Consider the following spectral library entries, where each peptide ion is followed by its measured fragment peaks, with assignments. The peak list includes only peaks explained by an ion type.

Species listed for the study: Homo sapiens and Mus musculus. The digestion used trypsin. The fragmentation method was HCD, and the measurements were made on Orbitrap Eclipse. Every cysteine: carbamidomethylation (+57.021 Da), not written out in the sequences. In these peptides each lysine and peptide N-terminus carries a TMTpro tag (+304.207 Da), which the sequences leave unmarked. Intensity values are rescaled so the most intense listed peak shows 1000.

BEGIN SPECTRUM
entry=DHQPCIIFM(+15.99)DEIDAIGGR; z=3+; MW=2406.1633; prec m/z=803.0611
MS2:
120.081 -- 95 [immonium F]
175.119 -- 93 [y1+]
230.096 -- 304 [PC-CO internal]
258.091 -- 556 [PC internal]
272.135 -- 132 [y3-NH3+]
279.154 -- 104 [b2++]
289.162 -- 151 [y3+]
343.183 -- 778 [b3++]
371.175 -- 302 [PCI internal]
391.709 -- 109 [b4++]
402.246 -- 98 [y4+]
420.241 -- 584 [b1+]
471.725 -- 528 [b5++]
473.283 -- 904 [y5+]
528.267 -- 163 [b6++]
529.305 -- 206 [a2+]
557.301 -- 823 [b2+]
584.809 -- 103 [b7++]
588.310 -- 139 [y6+]
657.365 -- 263 [a3+]
685.359 -- 1000 [b3+]
701.395 -- 230 [y7+]
830.436 -- 430 [y8+]
945.462 -- 338 [y9+]
1028.500 -- 416 [y10-CH4SO+]
1092.494 -- 81 [y10+]
1175.568 -- 943 [y11-CH4SO+]
1239.565 -- 143 [y11+]
1288.652 -- 512 [y12-CH4SO+]
1401.733 -- 126 [y13-CH4SO+]
1658.819 -- 141 [y15-CH4SO+]
END SPECTRUM
Confidence: very strong, 99%

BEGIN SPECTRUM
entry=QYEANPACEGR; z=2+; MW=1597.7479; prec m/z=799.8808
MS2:
158.092 -- 214 [y1-NH3+]
169.097 -- 117 [PA internal]
175.119 -- 416 [y1+]
215.114 -- 105 [y2-NH3+]
232.140 -- 590 [y2+]
262.085 -- 78 [CE-CO internal]
290.081 -- 158 [CE internal]
293.113 -- 121 [YE internal]
305.215 -- 175 [cleaved tag]
329.128 -- 279 [PAC internal]
347.101 -- 81 [CEG internal]
361.183 -- 216 [y3+]
364.150 -- 116 [YEA internal]
405.278 -- 249 [a1+]
433.273 -- 719 [b1+]
458.171 -- 282 [PACE internal]
504.187 -- 144 [y4-NH3+]
521.215 -- 186 [y4+]
568.342 -- 106 [a2+]
596.337 -- 309 [b2+]
672.277 -- 492 [y6-NH3+]
689.303 -- 743 [y6+]
697.383 -- 138 [a3+]
725.379 -- 586 [b3+]
768.417 -- 68 [a4+]
786.319 -- 346 [y7-NH3+]
796.417 -- 299 [b4+]
803.346 -- 234 [y7+]
874.383 -- 1000 [y8+]
882.466 -- 96 [a5+]
893.431 -- 74 [b5-NH3+]
910.458 -- 871 [b5+]
985.415 -- 105 [y9-H2O+]
1003.426 -- 188 [y9+]
1078.549 -- 84 [b7+]
1166.489 -- 643 [y10+]
1238.580 -- 75 [b8+]
END SPECTRUM
Confidence: very strong, 99%

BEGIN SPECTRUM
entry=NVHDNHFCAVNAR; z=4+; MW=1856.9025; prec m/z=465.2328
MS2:
120.081 -- 1000 [immonium F]
158.092 -- 186 [y1-NH3+]
175.119 -- 328 [y1+]
186.087 -- 77 [NA internal]
204.080 -- 104 [CA-CO internal]
214.119 -- 53 [VN internal]
224.114 -- 81 [NH-CO internal]
229.130 -- 112 [y2-NH3+]
232.075 -- 130 [CA internal]
246.156 -- 102 [y2+]
252.109 -- 78 [NH internal]
253.093 -- 146 [HD internal]
285.156 -- 76 [AVN internal]
305.215 -- 99 [cleaved tag]
328.196 -- 126 [b3++]
331.144 -- 77 [CAV internal]
343.173 -- 213 [y3-NH3+]
360.199 -- 289 [y3+]
367.137 -- 170 [HDN internal]
379.144 -- 51 [FCA internal]
385.710 -- 366 [b4++]
391.263 -- 159 [a1+]
419.258 -- 914 [b1+]
442.731 -- 283 [b5++]
459.268 -- 293 [y4+]
490.331 -- 246 [a2+]
502.748 -- 57 [b6-NH3++]
504.195 -- 62 [HDNH internal]
511.261 -- 191 [b6++]
518.326 -- 531 [b2+]
530.305 -- 508 [y5+]
627.390 -- 45 [a3+]
655.385 -- 81 [b3+]
673.309 -- 57 [y6-NH3+]
690.336 -- 589 [y6+]
770.412 -- 177 [b4+]
837.403 -- 274 [y7+]
884.455 -- 183 [b5+]
1088.505 -- 41 [y9+]
END SPECTRUM
Confidence: very strong, 99%

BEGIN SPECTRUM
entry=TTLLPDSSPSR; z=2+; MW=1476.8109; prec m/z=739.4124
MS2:
157.097 -- 22 [SP-CO internal]
158.092 -- 35 [y1-NH3+]
175.119 -- 130 [y1+]
185.092 -- 56 [SP internal]
213.087 -- 38 [PD internal]
245.125 -- 54 [y2-NH3+]
282.109 -- 28 [PDS-H2O internal]
300.119 -- 33 [PDS internal]
305.215 -- 67 [cleaved tag]
342.178 -- 294 [y3-NH3+]
359.204 -- 111 [y3+]
378.268 -- 26 [a1+]
387.152 -- 35 [PDSS internal]
406.263 -- 99 [b1+]
429.210 -- 28 [y4-NH3+]
446.237 -- 61 [y4+]
489.300 -- 31 [b2-H2O+]
507.311 -- 134 [b2+]
515.258 -- 86 [y5-H2O+]
533.269 -- 1000 [y5+]
592.400 -- 58 [a3+]
602.384 -- 45 [b3-H2O+]
620.395 -- 232 [b3+]
631.269 -- 36 [y6-NH3+]
705.483 -- 35 [a4+]
728.322 -- 106 [y7-NH3+]
730.409 -- 24 [precursor-H2O++]
733.479 -- 215 [b4+]
745.348 -- 180 [y7+]
841.405 -- 21 [y8-NH3+]
858.432 -- 68 [y8+]
945.558 -- 61 [b6+]
971.517 -- 58 [y9+]
1072.563 -- 91 [y10+]
END SPECTRUM
Confidence: very strong, 99%

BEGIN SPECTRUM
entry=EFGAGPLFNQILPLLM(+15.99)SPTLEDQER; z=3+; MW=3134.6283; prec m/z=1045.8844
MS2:
120.080 -- 302 [immonium F]
155.081 -- 36 [GP internal]
175.119 -- 145 [y1+]
183.149 -- 296 [PL-CO internal]
211.144 -- 250 [PL internal]
243.108 -- 83 [NQ internal]
261.126 -- 53 [LM(+15.99) internal]
262.118 -- 70 [FN internal]
304.161 -- 37 [y2+]
358.210 -- 45 [PLF internal]
390.177 -- 50 [FNQ internal]
399.220 -- 38 [SPTL internal]
406.261 -- 54 [a1+]
415.194 -- 47 [y3-NH3+]
432.220 -- 270 [y3+]
434.256 -- 129 [b1+]
471.262 -- 44 [PLLM(+15.99) internal]
547.246 -- 73 [y4+]
581.324 -- 141 [b2+]
638.347 -- 180 [b3+]
681.388 -- 108 [a4+]
709.383 -- 278 [b4+]
766.404 -- 1000 [b5+]
863.460 -- 46 [b6+]
890.420 -- 45 [y7+]
948.546 -- 174 [a7+]
976.540 -- 502 [b7+]
987.471 -- 280 [y8+]
1074.503 -- 251 [y9+]
1095.616 -- 69 [a8+]
1123.612 -- 79 [b8+]
1157.541 -- 179 [y10-CH4SO+]
1221.539 -- 55 [y10+]
1270.624 -- 57 [y11-CH4SO+]
1365.706 -- 44 [b10+]
1383.713 -- 63 [y12-CH4SO+]
1480.760 -- 595 [y13-CH4SO+]
1544.759 -- 66 [y13+]
1593.842 -- 64 [y14-CH4SO+]
END SPECTRUM
Confidence: very strong, 99%

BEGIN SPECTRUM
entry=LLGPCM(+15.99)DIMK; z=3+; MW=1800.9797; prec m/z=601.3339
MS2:
155.082 -- 43 [GP internal]
230.096 -- 55 [PC-CO internal]
258.091 -- 67 [PC internal]
263.070 -- 69 [M(+15.99)D internal]
305.215 -- 205 [cleaved tag]
315.112 -- 38 [GPC internal]
390.304 -- 201 [a1+]
418.299 -- 586 [b1+]
423.101 -- 48 [CM(+15.99)D internal]
451.320 -- 803 [y1+]
503.388 -- 45 [a2+]
520.153 -- 110 [PCM(+15.99)D internal]
531.383 -- 604 [b2+]
582.361 -- 583 [y2+]
588.404 -- 1000 [b3+]
695.444 -- 80 [y3+]
810.471 -- 63 [y4+]
817.492 -- 74 [a5+]
845.487 -- 151 [b5+]
1043.550 -- 63 [b7-CH4SO+]
1107.548 -- 63 [b7+]
END SPECTRUM
Confidence: very strong, 99%